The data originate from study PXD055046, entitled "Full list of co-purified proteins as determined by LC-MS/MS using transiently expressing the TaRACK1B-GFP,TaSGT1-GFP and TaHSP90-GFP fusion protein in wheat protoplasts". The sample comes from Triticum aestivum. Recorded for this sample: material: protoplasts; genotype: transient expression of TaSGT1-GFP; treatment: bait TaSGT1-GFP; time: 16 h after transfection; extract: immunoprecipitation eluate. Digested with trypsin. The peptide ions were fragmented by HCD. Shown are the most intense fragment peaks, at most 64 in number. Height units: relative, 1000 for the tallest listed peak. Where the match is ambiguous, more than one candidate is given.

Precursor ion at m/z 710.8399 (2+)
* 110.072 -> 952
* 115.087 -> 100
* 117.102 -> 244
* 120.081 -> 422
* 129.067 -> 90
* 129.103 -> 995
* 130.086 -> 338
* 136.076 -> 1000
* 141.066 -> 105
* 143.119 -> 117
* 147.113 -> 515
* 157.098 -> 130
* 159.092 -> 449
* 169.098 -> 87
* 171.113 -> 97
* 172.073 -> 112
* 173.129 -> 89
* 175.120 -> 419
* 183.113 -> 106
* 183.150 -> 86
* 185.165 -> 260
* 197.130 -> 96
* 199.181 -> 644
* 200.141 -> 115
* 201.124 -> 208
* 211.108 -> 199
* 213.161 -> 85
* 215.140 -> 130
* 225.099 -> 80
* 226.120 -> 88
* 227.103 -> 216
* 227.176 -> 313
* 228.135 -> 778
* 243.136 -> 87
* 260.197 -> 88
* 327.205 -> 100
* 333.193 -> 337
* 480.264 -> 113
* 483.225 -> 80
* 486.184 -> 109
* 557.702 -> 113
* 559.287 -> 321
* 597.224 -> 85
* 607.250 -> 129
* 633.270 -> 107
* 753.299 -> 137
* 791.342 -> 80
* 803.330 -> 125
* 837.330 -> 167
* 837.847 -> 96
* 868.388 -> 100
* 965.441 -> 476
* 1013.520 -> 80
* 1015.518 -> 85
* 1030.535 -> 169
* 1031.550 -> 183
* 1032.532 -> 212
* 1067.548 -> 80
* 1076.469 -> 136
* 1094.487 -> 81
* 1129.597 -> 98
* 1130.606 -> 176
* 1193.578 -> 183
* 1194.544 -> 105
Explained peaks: immonium F at 120.081, y1-H2O at 129.103, y1-NH3 at 130.086, y1 at 147.113, immonium W at 159.092, a2 at 200.141, b2-NH3 at 211.108, b2 at 228.135, b3 at 327.205, y2 at 333.193, y3 at 480.264, y8²⁺ at 483.225, internal PSGED at 486.184, y7 at 868.388, y8 at 965.441, y9-H2O at 1076.469, y9 at 1094.487
Shortlist:
#1 VQVEPSGEDFWK 99%
Modified residues: none
Molecular formula: C65H93N15O21
Theoretical neutral mass: 1419.6670 Da
Error: -1.3 ppm
Backbone bonds with an ion: 7 of 11
Order not shown by the fragments: V1-Q2, S6-D9